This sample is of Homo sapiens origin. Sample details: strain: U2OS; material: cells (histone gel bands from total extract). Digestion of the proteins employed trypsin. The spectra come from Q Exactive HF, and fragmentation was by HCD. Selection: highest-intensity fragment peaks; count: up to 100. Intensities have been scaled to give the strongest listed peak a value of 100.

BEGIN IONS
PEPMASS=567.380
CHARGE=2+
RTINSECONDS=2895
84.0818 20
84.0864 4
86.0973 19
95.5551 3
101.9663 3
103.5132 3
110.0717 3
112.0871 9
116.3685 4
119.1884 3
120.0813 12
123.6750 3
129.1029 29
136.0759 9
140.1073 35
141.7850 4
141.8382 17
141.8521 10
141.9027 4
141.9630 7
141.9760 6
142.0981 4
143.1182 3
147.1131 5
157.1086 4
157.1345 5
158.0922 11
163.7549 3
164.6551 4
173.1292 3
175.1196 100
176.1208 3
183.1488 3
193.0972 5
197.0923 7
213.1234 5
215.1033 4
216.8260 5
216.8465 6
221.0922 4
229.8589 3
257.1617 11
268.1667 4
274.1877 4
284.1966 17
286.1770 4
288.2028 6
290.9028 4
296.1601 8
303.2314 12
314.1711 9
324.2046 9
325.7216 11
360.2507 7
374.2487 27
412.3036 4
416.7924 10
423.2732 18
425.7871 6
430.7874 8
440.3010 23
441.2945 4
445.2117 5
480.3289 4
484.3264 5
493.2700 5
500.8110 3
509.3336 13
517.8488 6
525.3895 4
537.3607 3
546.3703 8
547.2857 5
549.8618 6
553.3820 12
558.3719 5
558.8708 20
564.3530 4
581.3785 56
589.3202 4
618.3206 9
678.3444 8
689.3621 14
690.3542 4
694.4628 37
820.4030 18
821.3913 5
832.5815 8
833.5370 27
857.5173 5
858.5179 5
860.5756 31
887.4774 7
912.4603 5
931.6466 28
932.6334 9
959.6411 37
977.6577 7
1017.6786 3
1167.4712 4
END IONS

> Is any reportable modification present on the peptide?
Yep: propionylation on K2.

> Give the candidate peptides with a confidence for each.
#1 VK[Propionyl]RLPPIVR (strong, 90%)

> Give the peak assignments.
86.10 is L/I immonium, 112.09 is R-NH3 immonium, 157.11 is y1-H2O, 158.09 is y1-NH3, 175.12 is y1, 176.12 is y1 13C, 257.16 is y2-NH3, 274.19 is y2, 284.20 is b2, 325.72 is b5 2+, 374.25 is b6 2+, 412.30 is a3, 423.27 is b3-NH3, 425.79 is y7 2+, 430.79 is b7 2+, 440.30 is b3, 480.33 is b8 2+, 484.33 is y4, 509.33 is y8-NH3 2+, 517.85 is y8 2+, 525.39 is a4, 553.38 is b4, 558.37 is parent-H2O 2+, 558.87 is parent-NH3 2+, 564.35 is y5-NH3, 581.38 is y5, 694.46 is y6, 832.58 is a7, 833.54 is y7-NH3, 860.58 is b7, 931.65 is a8, 959.64 is b8

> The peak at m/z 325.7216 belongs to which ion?
The ion b5 2+ gives the peak at m/z 325.7216; it corresponds to the first 5 residues (VKRLP), charge 2+.

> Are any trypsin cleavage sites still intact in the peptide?
1, on the C-terminal side of R3.

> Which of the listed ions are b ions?
b2, b3, b4, b5, b6, b7 and b8.